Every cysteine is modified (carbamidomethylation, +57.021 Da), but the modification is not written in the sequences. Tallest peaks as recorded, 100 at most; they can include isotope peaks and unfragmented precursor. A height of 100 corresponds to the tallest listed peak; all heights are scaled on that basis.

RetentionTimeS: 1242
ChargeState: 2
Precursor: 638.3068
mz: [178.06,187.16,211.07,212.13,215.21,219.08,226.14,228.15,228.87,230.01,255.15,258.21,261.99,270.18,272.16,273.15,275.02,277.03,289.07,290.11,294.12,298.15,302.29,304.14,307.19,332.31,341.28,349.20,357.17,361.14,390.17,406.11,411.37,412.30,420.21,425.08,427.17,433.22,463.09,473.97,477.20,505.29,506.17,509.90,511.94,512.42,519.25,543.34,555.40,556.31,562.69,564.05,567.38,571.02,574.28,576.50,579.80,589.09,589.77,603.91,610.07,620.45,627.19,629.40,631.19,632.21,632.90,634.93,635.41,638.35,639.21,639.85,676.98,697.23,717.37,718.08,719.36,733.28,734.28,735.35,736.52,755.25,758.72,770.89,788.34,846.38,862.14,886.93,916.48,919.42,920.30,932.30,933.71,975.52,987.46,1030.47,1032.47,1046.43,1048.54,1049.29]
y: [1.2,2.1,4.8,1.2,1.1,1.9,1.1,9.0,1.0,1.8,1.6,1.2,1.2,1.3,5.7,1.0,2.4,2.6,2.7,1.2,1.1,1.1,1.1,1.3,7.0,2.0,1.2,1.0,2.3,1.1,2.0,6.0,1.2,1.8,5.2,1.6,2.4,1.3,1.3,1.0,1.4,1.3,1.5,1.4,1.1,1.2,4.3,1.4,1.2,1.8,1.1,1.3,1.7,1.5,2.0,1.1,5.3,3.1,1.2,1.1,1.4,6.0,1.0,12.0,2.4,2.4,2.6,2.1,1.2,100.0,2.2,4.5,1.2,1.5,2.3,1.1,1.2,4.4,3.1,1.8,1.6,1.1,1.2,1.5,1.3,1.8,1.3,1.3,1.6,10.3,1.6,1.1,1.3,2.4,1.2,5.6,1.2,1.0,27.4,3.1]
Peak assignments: 275.02 y3 +GAK, 390.17 y4 +D, 519.25 y5 +E, 632.21 y6 +I, 733.28 y7 +T, 919.42 y9 +GE, 1048.54 y10 +E, 589.09 y11 2+ +Q, 228.15 b2 +VQ, 357.17 b3 +E, 543.34 b5 +GE, 579.80 y11-H2O 2+, 211.07 b2-NH3, 629.40 precursor-H2O 2+, 920.30 y9 13C
Candidates: {"VQEGETIEDGAK": "almost certain"}
Modifications: none | Formula: C52H86N14O23 | Mass error: +0.0 ppm | Share of listed intensity explained: 27% | Bond coverage: 8 of 11 | Source protein: Oxidized purine nucleoside triphosphate hydrolase (Nudt1, P53368) | Location: 39-50 | Species: Mus musculus | Residues whose order the peaks leave open: G4-E5, G10-K12

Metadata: The specimen is from Mus musculus. The study asks which proteins the TP53 target E3 ubiquitin ligase RNF144B controls during suppression of transformation. Oncogene-expressing (E1A and HRas G12V) mouse embryonic fibroblasts carrying a control shRNA against Renilla luciferase or an shRNA against Rnf144b were compared by label-free steady-state proteomics in three biological replicates each. The sample: material: oncogene-expressing (E1A, HRas G12V) mouse embryonic fibroblasts; genotype: control shRNA (Renilla); medium: DMEM with 10% FBS. Protease used: trypsin. Peptides were fragmented with HCD and the spectra were recorded on Orbitrap Eclipse. Fragment masses are of low resolution, good to about 0.5 m/z.